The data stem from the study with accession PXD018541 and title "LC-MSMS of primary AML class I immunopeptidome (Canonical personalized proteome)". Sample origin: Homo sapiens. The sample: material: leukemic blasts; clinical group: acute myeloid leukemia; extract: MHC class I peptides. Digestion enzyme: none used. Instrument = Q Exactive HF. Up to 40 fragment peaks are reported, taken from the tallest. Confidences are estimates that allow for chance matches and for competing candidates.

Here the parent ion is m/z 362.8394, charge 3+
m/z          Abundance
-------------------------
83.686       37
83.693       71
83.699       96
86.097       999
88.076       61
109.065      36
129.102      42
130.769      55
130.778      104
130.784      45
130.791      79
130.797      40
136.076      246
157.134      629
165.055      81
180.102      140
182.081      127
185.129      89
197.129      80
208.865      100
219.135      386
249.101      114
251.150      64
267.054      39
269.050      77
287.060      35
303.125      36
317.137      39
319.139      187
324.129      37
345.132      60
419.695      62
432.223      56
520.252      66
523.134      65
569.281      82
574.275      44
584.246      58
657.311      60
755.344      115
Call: ALM(+15.99)GEHIHY - 99%
Mods: oxidation on M3
Formula: C48H71N13O14S
Error: -0.0 ppm
Intensity explained: 54%
Backbone bonds with an ion: 6 of 8
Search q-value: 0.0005
Order not fixed by the main ion series: A1-L2, G4-E5
Labelled peaks: 86.097 is L/I immonium, 136.076 is Y immonium, 157.134 is a2, 182.081 is y1, 185.129 is b2, 251.150 is int. HI, 319.139 is y2, 324.129 is int. GEH, 432.223 is y3, 569.281 is y4, 755.344 is y6